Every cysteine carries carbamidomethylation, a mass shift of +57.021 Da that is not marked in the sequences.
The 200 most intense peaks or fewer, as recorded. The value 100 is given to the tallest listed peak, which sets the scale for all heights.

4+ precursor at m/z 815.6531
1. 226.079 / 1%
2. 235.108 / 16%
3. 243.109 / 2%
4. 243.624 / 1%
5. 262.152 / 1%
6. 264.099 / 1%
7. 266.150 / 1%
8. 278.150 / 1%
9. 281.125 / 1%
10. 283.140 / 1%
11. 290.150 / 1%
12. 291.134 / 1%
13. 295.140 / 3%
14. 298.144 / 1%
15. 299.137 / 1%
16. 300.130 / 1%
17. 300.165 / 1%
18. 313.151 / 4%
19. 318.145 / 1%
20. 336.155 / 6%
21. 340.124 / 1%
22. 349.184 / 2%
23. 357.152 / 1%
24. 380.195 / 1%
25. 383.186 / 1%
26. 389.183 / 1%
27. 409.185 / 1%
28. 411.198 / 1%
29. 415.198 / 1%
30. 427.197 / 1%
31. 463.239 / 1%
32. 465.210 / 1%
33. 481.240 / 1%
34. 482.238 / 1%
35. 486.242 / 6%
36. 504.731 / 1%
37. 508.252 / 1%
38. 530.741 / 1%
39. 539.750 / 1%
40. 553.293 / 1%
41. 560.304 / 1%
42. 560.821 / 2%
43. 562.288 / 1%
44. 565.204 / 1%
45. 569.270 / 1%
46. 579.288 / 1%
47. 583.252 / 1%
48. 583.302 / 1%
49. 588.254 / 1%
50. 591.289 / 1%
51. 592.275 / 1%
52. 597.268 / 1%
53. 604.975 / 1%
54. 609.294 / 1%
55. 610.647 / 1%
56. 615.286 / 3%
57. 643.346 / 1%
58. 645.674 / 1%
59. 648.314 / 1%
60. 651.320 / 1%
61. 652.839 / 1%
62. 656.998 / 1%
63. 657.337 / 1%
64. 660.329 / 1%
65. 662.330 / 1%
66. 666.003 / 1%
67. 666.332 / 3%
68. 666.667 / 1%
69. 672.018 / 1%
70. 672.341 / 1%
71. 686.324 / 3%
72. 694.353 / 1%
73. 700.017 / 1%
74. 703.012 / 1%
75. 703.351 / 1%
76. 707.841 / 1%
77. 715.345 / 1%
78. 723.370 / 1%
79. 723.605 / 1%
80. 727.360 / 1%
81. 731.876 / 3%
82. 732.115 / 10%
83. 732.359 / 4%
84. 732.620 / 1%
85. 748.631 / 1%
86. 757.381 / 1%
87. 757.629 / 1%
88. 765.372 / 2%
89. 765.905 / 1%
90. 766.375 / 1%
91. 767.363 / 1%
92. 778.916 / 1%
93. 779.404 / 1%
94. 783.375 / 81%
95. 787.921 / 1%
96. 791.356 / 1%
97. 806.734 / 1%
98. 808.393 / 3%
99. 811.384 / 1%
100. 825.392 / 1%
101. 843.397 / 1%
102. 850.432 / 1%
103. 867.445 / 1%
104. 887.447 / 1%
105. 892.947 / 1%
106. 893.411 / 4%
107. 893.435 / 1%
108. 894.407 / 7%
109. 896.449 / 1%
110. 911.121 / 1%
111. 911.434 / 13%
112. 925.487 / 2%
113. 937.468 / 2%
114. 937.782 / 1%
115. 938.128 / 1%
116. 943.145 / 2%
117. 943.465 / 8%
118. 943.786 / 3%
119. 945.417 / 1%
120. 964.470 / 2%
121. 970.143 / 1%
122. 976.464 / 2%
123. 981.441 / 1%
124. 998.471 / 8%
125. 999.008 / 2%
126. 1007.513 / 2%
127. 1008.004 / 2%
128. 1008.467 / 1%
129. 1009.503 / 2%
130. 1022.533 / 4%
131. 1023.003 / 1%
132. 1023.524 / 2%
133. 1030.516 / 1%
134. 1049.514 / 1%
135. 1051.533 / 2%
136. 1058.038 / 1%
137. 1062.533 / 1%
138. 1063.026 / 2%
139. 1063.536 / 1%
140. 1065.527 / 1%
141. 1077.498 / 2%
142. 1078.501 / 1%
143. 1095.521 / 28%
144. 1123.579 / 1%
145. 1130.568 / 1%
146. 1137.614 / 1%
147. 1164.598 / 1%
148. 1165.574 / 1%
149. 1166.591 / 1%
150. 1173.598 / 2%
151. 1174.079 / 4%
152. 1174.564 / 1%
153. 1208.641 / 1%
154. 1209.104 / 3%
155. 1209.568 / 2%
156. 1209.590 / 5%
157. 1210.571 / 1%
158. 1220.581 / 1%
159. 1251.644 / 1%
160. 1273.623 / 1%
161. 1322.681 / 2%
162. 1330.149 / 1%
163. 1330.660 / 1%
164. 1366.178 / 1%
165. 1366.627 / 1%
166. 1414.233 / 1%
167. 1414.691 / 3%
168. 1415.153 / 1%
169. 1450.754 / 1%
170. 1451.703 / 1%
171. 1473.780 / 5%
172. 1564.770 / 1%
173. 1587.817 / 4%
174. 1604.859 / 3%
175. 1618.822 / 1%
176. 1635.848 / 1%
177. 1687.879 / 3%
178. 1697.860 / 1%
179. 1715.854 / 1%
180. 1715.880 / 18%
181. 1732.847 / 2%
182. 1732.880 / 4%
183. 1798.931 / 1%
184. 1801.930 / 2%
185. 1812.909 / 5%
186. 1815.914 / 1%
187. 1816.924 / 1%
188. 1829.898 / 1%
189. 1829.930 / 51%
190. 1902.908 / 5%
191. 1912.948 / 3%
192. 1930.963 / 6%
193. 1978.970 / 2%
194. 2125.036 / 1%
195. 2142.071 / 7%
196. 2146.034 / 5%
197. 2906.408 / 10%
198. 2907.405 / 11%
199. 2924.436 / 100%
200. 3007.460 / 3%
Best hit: YATPPANQASISRPPSGLGGQNPSQPAEHSSR
How sure: 99%
Could also be: none close
Modifications: none | Formula: C137H215N45O48 | Mass error: +2.0 ppm | Matched intensity: 58% | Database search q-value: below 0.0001 | Protein: Septum-promoting GTP-binding protein 1 (SMACR_07977, A0A8S8ZUL6) | Protein's organism: Sordaria macrospora | Order not shown by the fragments: Y1-A2, P4-A6, A9-I11, S12-R13, P14-S16, G17-Q21, S31-R32
Marked peaks:
b2	235.108
internal NQ	243.109
y4^2	243.624
y2	262.152
internal PPA	266.150
internal PAN	283.140
internal PSQ-H2O	295.140
y5-H2O^2	299.137
internal GQN	300.130
internal PSQ	313.151
b3-H2O	318.145
b3	336.155
y3	349.184
internal GGQN	357.152
internal PPAN	380.195
y7-H2O^2	383.186
internal PANQ	411.198
b4-H2O	415.198
internal QNPS	427.197
internal PSQPA	481.240
internal PANQA	482.238
y4	486.242
internal PPANQ	508.252
y10-NH3^2	539.750
internal PANQAS	569.270
internal PPANQA	579.288
y5-H2O	597.268
y5	615.286
y6	686.324
b7	715.345
y7-H2O	765.372
y7-H2O iso1	766.375
y7	783.375
y16^2	811.384
b8-H2O	825.392
b8	843.397
y8-NH3	894.407
b18-NH3^2	896.449
y8	911.434
y9-NH3	981.441
y9	998.471
y10-H2O	1077.498
y10-H2O iso1	1078.501
y10	1095.521
y24^2	1209.104
y11	1209.568
y11 iso1	1210.571
y26^2	1330.149
y26^2 iso1	1330.660
y19	1902.908
y21	2146.034
y29-H2O	2906.408
y29-H2O iso1	2907.405
y29	2924.436
y30-H2O	3007.460

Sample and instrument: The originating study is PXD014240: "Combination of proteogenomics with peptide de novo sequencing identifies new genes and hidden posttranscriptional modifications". Organism: Sordaria macrospora. Protein digestion was performed with trypsin.